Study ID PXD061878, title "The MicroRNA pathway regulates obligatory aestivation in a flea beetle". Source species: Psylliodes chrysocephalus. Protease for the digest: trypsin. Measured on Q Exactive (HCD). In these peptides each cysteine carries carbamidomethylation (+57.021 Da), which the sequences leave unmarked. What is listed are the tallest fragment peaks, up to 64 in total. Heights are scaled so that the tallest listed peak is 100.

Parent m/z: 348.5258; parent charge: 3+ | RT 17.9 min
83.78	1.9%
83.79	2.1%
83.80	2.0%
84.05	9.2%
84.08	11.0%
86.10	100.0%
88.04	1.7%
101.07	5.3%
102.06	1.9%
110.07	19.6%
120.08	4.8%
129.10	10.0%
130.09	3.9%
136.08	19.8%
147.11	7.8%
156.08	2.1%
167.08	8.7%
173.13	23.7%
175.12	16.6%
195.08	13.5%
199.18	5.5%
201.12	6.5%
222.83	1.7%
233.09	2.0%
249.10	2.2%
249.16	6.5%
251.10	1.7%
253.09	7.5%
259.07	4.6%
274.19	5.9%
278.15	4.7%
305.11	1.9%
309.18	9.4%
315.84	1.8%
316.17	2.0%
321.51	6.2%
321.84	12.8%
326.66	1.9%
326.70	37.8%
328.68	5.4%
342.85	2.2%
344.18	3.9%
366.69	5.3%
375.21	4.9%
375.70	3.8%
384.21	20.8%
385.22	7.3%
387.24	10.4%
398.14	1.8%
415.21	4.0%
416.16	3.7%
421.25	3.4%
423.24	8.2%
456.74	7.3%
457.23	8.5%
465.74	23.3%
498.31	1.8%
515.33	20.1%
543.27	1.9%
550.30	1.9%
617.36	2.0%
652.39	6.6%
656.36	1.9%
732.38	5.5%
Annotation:
m/z 175.12: y1 +R
m/z 274.19: y2 +V
m/z 515.33: y4 +QL
m/z 652.39: y5 +H
m/z 326.70: y5^2
m/z 384.21: y6^2 +D
m/z 465.74: y7^2 +Y
m/z 498.31: y4-NH3
m/z 375.21: y6-H2O^2
m/z 375.70: y6-NH3^2
m/z 456.74: y7-H2O^2
m/z 457.23: y7-NH3^2
m/z 249.16: a2
m/z 342.85: prec-NH3^3
m/z 253.09: internal-DH
m/z 416.16: internal-YDH
m/z 84.05: imm. Q-NH3
m/z 86.10: imm. L/I
m/z 88.04: imm. D
m/z 101.07: imm. Q
m/z 110.07: imm. H
m/z 136.08: imm. Y
Candidates, best first:
1) IYDHQLVR (0.99)
Mods: none | Formula: C47H74N14O13 | Calculated mass: 1042.5560 Da | Intensity explained: 60% | From protein: Ubiquitin-like domain-containing protein (PSYICH_LOCUS4333, A0A9P0GA22) | Residues: 31-38